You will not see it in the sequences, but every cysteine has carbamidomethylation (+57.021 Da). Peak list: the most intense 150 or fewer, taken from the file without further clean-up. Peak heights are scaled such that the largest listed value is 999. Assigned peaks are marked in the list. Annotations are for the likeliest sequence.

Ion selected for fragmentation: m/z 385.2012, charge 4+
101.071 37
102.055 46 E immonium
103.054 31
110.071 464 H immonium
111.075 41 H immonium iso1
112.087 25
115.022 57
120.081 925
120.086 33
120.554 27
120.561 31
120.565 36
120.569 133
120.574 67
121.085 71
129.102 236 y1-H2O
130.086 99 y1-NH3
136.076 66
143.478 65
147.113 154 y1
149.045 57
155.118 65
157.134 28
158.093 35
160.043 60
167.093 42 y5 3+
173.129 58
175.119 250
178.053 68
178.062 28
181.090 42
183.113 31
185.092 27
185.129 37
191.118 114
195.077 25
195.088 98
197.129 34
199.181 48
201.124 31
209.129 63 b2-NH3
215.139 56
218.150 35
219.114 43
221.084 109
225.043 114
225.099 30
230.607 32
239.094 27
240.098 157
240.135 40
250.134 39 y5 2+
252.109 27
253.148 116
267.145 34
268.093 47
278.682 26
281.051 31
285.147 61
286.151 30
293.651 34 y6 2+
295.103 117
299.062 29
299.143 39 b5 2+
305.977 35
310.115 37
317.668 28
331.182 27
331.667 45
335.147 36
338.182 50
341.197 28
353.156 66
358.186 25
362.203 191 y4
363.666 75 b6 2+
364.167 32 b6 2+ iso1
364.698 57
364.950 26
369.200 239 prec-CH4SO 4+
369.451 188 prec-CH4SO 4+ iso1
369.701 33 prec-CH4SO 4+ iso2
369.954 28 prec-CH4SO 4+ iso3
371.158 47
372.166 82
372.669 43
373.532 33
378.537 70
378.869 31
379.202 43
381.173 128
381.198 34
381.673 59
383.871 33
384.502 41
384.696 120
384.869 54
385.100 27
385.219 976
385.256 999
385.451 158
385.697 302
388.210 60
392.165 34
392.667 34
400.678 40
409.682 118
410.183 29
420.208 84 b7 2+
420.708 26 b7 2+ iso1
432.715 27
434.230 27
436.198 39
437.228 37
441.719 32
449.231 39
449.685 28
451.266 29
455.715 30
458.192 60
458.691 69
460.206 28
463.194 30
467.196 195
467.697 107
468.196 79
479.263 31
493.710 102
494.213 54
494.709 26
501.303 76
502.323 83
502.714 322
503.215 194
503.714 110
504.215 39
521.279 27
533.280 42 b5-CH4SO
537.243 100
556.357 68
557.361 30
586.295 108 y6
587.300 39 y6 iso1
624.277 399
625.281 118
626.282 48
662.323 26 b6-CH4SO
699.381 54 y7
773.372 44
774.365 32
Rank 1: (+26.02)-AKSM(+15.99)HELISHGGTK (confidence 55%)
Precursor neutral mass: 1536.776 Da

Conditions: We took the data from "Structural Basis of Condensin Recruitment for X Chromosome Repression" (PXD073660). The material is from Caenorhabditis elegans. Recombinant proteins cross-linked with 0.5 mM BS3, cross-linked bands excised from SDS-PAGE, in-gel trypsin digest; Vanquish Neo with 50 cm µPAC Neo column, 60 min gradient; Orbitrap Ascend DDA, stepped HCD. Experimental condition: treatment: BS3 cross-linking; dose: 0.5 mM BS3; extract: in-gel trypsin digest of cross-linked bands. Enzyme: trypsin. Recorded on Orbitrap Ascend.